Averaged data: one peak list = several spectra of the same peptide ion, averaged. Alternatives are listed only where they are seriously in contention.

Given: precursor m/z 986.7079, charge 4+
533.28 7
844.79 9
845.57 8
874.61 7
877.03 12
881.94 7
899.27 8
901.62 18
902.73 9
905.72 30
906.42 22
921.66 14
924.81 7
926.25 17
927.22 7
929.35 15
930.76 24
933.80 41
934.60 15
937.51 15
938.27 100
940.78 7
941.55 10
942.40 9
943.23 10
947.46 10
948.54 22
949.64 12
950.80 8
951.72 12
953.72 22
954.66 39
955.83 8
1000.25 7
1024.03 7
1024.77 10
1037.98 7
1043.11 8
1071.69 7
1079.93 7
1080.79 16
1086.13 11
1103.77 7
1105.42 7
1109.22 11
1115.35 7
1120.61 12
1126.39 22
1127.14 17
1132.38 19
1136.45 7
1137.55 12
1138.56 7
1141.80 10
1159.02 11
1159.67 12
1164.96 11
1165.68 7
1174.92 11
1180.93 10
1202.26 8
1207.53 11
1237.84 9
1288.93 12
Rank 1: ILKS[Phospho]S[Phospho]EEVGEHTNSIINEDINKDQTDIIDEKEK (60%); else ILKS[Phospho]SEEVGEHTNS[Phospho]IINEDINKDQTDIIDEKEK (10%); else ILKSS[Phospho]EEVGEHTNS[Phospho]IINEDINKDQTDIIDEKEK (10%); else ILKS[Phospho]SEEVGEHT[Phospho]NSIINEDINKDQTDIIDEKEK (5%)
The fragments leave the site open.
Matched peaks under the best match:
533.28 7 y4
844.79 9 ?
845.57 8 ?
874.61 7 y7
877.03 12 ?
881.94 7 ?
899.27 8 ?
901.62 18 ?
902.73 9 ?
905.72 30 ?
906.42 22 ?
921.66 14 ?
924.81 7 ?
926.25 17 ?
927.22 7 ?
929.35 15 b7-H2O
930.76 24 ?
933.80 41 ?
934.60 15 ?
937.51 15 ?
938.27 100 ?
940.78 7 ?
941.55 10 ?
942.40 9 ?
943.23 10 ?
947.46 10 b7
948.54 22 b8-H3PO4
949.64 12 ?
950.80 8 ?
951.72 12 ?
953.72 22 ?
954.66 39 ?
955.83 8 ?
1000.25 7 ?
1024.03 7 y17++
1024.77 10 ?
1037.98 7 ?
1043.11 8 ?
1071.69 7 ?
1079.93 7 ?
1080.79 16 y18++
1086.13 11 y28+++
1103.77 7 ?
1105.42 7 b29-H3PO4+++
1109.22 11 ?
1115.35 7 ?
1120.61 12 ?
1126.39 22 ?
1127.14 17 ?
1132.38 19 ?
1136.45 7 ?
1137.55 12 y19++
1138.56 7 ?
1141.80 10 y29+++
1159.02 11 ?
1159.67 12 ?
1164.96 11 ?
1165.68 7 ?
1174.92 11 ?
1180.93 10 y20++ or b30+++
1202.26 8 ?
1207.53 11 ?
1237.84 9 y21++
1288.93 12 ?

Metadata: Material from Plasmodium falciparum was analysed. Fragmentation | CID. Fragments were measured at unit resolution, so match them within 0.5 m/z.